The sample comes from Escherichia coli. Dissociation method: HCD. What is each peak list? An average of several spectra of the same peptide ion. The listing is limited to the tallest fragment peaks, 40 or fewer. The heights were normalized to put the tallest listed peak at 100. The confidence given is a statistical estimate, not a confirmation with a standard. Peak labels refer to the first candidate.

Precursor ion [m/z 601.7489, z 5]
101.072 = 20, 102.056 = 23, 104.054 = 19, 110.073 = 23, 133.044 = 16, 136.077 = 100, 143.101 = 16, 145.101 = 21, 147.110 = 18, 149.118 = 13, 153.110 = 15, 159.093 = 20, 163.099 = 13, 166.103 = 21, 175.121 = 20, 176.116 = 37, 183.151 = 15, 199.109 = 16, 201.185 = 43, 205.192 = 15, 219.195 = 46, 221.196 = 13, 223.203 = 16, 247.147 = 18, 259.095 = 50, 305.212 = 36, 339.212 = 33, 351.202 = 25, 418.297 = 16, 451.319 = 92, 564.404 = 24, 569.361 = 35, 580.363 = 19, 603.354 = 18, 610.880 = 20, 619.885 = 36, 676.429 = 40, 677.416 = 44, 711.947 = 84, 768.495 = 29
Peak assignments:
ion	m/z
y1	451.319
y2	580.363
y3	677.416
y3^2	339.212
b5^2	569.361
b6^2	619.885
b7^2	676.429
b8^2	711.947
b9^2	768.495
b6-H2O^2	610.880
immonium E	102.056
immonium C(cam)	133.044
immonium Y	136.077
intact tag	305.212
Candidate sequences:
* [+304.2054]-K[+304.2054]ATLDTLALYLAC[+57.0215]GIDPEK[+304.2054] (0.90)
Modifications: an iTRAQ 8-plex tag on the N-terminus, an iTRAQ 8-plex tag on K1, carbamidomethylation on C13 and an iTRAQ 8-plex tag on K19
Elemental formula: C114[13C]21H226N31[15N]3O39S
Share of listed intensity explained: 52%
Protein: Tryptophan--tRNA ligase (trpS, P00954)
Stretches of unproven order: K1-D5, Y10-D16